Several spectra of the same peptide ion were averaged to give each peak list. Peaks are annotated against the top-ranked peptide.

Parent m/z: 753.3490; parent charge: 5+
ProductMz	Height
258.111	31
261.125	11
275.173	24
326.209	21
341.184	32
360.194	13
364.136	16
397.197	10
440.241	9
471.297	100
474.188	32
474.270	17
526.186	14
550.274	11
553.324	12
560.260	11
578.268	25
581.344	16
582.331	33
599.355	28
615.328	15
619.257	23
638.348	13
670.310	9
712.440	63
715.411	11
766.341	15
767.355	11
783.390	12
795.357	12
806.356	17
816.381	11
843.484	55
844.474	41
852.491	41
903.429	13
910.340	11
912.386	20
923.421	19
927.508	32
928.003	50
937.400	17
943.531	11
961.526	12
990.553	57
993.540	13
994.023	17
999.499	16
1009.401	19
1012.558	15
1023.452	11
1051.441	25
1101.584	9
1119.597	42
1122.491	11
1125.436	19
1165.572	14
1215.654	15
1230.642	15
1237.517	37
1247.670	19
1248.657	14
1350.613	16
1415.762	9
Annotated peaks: 275.17 -> y3 +GAK, 471.30 -> y5 +PV, 599.36 -> y6 +Q, 712.44 -> y7 +I, 843.48 -> y8 +M, 990.55 -> y9 +F, 1119.60 -> y10 +E, 1247.67 -> y11 +Q, 578.27 -> b5, 806.36 -> b7 +PM, 937.40 -> b8 +M, 1051.44 -> b9 +N, 582.33 -> y6-NH3, 1101.58 -> y10-H2O, 1230.64 -> y11-NH3, 615.33 -> y11-H2O++, 364.14 -> b3-H2O, 560.26 -> b5-H2O, 550.27 -> a5, 1023.45 -> a9, 258.11 -> internal QE, 474.19 -> internal PMMN, 670.31 -> internal PVPMMN, 844.47 -> y8 isotope, 1248.66 -> y11 isotope
Ranking:
1. YSMPVPMMNIIN[Deamidated]GGEHADN[Deamidated]N[Deamidated]VDIQEFMIQPVGAK	moderate
2. YSMPVPMMN[Deamidated]IIN[Deamidated]GGEHADNN[Deamidated]VDIQEFMIQPVGAK	very weak
3. YSMPVPMMN[Deamidated]IIN[Deamidated]GGEHADN[Deamidated]NVDIQEFMIQPVGAK	very weak
Too few site-determining ions to place the modification firmly.

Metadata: The analysed material came from Escherichia coli. Fragmentation method: HCD.